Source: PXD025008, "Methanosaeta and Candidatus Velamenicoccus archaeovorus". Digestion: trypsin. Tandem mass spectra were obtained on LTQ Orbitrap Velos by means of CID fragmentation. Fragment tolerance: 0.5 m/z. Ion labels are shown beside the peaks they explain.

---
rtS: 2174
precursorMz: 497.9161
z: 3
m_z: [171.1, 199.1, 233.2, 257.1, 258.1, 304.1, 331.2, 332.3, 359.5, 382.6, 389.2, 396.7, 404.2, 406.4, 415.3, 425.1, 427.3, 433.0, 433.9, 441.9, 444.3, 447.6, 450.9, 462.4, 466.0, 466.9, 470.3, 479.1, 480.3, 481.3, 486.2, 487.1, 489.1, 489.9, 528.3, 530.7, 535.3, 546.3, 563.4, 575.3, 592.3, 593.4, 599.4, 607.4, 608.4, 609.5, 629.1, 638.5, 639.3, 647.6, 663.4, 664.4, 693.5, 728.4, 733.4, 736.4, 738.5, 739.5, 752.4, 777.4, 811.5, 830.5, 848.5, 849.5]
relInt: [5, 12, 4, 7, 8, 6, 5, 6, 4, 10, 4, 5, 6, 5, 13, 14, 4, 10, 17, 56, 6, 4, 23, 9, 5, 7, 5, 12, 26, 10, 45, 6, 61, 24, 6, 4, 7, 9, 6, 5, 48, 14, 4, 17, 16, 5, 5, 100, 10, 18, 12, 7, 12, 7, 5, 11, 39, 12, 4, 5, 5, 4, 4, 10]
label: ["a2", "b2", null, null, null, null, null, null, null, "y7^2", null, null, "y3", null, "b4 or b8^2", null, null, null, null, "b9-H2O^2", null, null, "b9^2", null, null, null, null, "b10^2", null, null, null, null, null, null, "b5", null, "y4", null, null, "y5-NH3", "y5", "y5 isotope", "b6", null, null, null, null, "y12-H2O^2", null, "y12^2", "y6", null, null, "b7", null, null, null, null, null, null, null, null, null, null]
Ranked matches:
1. VVSEIAETAGMEQK (prob. 99%)
Chemical formula: C62H106N16O24S | Monoisotopic mass: 1490.7287 Da | Precursor error: -1.5 ppm | Backbone bonds with an ion: 8 of 13 | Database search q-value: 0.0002